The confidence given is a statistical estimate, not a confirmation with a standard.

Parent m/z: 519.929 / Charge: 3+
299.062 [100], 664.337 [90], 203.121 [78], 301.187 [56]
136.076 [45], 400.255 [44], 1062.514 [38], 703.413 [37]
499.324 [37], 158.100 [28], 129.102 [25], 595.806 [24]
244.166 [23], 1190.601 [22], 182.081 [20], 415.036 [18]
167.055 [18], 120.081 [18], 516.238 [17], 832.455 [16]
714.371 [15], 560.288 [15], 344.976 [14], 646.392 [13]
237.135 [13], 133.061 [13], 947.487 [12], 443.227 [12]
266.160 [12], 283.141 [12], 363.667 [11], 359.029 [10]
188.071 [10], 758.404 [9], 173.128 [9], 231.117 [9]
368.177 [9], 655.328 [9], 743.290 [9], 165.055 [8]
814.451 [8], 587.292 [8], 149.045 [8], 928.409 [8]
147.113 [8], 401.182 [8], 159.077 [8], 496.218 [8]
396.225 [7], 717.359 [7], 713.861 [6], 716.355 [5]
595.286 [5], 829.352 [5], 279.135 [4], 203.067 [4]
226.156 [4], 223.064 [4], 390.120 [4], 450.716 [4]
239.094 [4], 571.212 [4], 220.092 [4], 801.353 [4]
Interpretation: MVHKDDEGFVVGPK
Confidence: confident
Alternative assignments: n/a
Formula: C69H108N18O21S; Backbone bonds with an ion: 12 of 13; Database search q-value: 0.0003; Precursor neutral mass: 1556.765 Da; Termini: one end was not made by the enzyme; Stretches of unproven order: M1-V2
Fragment matches: 147.11 is y(1) | 244.17 is y(2) | 301.19 is y(3) | 400.26 is y(4) | 499.32 is y(5) | 646.39 is y(6) | 703.41 is y(7) | 832.46 is y(8) | 947.49 is y(9) | 1062.51 is y(10) | 1190.60 is y(11) | 595.81 is y(11)(2+) | 664.34 is y(12)(2+) | 443.23 is y(12)(3+) | 231.12 is b(2) | 368.18 is b(3) | 363.67 is b(6)(2+) | 129.10 is y(1)-H2O | 226.16 is y(2)-H2O | 814.45 is y(8)-H2O | 587.29 is y(11)-NH3(2+) | 655.33 is y(12)-H2O(2+) | 203.12 is a(2) | 237.14 is int VH | 266.16 is int HK | 496.22 is int HKDD | 120.08 is imm. F

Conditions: Protease used: trypsin. Fragmentation: HCD; instrument: Q Exactive.